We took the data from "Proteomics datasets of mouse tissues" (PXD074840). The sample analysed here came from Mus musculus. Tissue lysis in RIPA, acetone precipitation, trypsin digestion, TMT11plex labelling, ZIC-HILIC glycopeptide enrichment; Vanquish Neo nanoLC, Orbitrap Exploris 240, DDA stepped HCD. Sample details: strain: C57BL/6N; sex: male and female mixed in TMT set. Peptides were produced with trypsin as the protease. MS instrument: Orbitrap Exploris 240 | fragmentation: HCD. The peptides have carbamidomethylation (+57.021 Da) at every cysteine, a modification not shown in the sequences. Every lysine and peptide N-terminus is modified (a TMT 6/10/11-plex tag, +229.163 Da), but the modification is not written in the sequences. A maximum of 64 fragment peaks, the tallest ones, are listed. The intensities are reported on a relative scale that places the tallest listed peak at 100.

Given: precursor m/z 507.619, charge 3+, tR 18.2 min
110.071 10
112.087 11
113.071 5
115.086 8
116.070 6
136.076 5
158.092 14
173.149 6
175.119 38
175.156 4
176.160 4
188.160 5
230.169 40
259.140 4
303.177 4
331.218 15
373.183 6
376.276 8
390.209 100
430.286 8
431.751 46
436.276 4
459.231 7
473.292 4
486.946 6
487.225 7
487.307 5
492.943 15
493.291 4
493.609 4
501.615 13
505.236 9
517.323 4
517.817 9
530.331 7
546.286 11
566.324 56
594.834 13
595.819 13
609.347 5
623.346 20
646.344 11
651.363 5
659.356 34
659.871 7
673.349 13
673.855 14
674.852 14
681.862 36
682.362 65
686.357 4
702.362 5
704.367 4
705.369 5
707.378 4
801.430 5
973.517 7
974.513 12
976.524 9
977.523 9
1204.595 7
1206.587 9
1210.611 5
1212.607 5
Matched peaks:
- 175.12: y1
- 505.24: y4
- 431.75: y5++
- 977.52: y6
- 546.29: y7++
- 430.29: b2
- 659.36: b4
- 609.35: b7++
- 158.09: y1-NH3
- 487.23: y4-H2O
- 501.62: prec-H2O+++
- 112.09: imm. R-NH3
- 230.17: whole tag
Proposed sequence: VTNDKSNER (prob. 80%) / TVNDKSNER (prob. 15%)
Two adjacent residues could be the other way round.